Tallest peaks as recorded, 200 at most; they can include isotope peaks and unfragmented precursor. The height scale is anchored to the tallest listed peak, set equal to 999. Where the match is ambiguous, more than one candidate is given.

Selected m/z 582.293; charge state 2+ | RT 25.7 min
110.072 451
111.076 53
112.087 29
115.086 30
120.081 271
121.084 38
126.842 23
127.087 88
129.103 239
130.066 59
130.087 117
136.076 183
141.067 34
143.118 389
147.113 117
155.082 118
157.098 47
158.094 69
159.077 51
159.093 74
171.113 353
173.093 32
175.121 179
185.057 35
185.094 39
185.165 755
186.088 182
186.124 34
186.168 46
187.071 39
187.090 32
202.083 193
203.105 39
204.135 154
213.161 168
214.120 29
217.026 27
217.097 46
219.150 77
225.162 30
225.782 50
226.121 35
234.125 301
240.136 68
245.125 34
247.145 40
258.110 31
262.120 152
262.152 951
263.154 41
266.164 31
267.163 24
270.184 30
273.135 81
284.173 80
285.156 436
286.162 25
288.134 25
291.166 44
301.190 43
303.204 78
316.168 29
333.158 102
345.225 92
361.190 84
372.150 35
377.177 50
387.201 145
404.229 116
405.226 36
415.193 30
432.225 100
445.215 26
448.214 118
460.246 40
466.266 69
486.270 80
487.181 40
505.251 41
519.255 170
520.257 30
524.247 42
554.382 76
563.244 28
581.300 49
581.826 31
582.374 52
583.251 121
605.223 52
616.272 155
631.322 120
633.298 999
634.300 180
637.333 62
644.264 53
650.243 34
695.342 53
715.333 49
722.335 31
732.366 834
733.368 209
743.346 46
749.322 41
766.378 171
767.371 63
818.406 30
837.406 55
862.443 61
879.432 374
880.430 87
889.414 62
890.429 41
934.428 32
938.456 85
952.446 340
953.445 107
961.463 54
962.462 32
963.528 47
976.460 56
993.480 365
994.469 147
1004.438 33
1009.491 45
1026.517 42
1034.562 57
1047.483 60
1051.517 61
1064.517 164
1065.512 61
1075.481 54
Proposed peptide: VANFVNAADSR, probability 99%
Modifications: none; Monoisotopic mass: 1162.5731 Da; Bonds covered: 10 of 10; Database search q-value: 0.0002; Protein: cysteine desulfurase (CFC21_057173, A0A9R1KBY5); Organism: Triticum aestivum; Measured neutral mass: 1162.571 Da
Fragment ions: 175.121 y1, 262.152 y2, 377.177 y3, 448.214 y4, 519.255 y5, 633.298 y6, 732.366 y7, 879.432 y8, 993.480 y9, 1064.517 y10, 171.113 b2, 285.156 b3, 432.225 b4, 158.094 y1-17, 245.125 y2-17, 616.272 y6-17, 715.333 y7-17, 976.460 y9-17, 1047.483 y10-17, 524.247 y10-17(2+), 415.193 b4-17, 143.118 a2, 404.229 a4, 159.077 int AD-28, 186.088 int AN, 186.124 int VN-28, 187.071 int AD, 214.120 int VN, 219.150 int FV-28, 234.125 int NF-28, 247.145 int FV, 258.110 int AAD, 262.120 int NF, 333.158 int ANF, 361.190 int NFV, 372.150 int NAAD, 112.087 Imm-R-17, 120.081 Imm-F, 121.084 Imm-F iso1, 263.154 y2 iso1, 286.162 b3 iso1, 520.257 y5 iso1, 634.300 y6 iso1, 733.368 y7 iso1, 880.430 y8 iso1, 1065.512 y10 iso1

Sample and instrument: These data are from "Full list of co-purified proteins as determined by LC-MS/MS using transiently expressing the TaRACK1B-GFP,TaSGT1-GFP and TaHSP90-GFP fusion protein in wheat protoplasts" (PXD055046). Sample from Triticum aestivum. Recorded for this sample: material: protoplasts; genotype: transient expression of TaSGT1-GFP; treatment: bait TaSGT1-GFP; time: 16 h after transfection; extract: immunoprecipitation eluate. Protease for the digest: trypsin. Fragmentation: HCD.